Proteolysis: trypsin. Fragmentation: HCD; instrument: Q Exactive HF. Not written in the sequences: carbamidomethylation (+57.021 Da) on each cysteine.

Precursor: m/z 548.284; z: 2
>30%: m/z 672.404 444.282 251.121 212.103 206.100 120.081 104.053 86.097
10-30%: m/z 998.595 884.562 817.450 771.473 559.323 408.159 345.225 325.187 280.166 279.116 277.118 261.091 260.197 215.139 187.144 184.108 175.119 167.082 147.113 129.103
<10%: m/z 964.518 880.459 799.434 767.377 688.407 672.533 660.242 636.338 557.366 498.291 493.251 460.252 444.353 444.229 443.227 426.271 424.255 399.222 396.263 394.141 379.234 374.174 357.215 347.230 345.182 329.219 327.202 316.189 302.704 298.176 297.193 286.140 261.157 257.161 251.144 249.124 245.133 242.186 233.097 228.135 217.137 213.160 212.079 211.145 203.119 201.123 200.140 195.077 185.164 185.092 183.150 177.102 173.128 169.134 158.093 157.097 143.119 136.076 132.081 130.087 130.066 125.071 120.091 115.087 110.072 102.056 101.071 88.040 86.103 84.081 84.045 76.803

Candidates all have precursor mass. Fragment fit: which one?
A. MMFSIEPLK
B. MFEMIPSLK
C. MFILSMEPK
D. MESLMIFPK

B
A count of matched b and y ions gives 3 for A, 10 for B, 4 for C and 3 for D.

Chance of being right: 0.99
Fragment annotation: imm. E-H2O at 84.045; imm. K-NH3 at 84.081; imm. L/I at 86.097; imm. E at 102.056; imm. M at 104.053; imm. F at 120.081; y1-H2O+ at 129.103; y1-NH3+ at 130.087; y1+ at 147.113; int(PS-CO) at 157.097; int(PS-H2O) at 167.082; int(SL-CO) at 173.128; int(IP-CO) at 183.150; int(PS) at 185.092; int(SL) at 201.123; int(IP) at 211.145; int(MI-CO) at 217.137; int(EM-CO) at 233.097; y2-H2O+ at 242.186; int(MI) at 245.133; int(FE-CO) at 249.124; a2+ at 251.121; y2+ at 260.197; int(EM) at 261.091; int(FE) at 277.118; b2+ at 279.116; int(IPS-H2O) at 280.166; int(IPS) at 298.176; y3-H2O+ at 329.219; y3+ at 347.230; int(EMI) at 374.174; b3+ at 408.159; y4-H2O+ at 426.271; y4+ at 444.282; y5+ at 557.366; y6+ at 688.407; y7-H2O+ at 799.434; y7+ at 817.450; y8+ at 964.518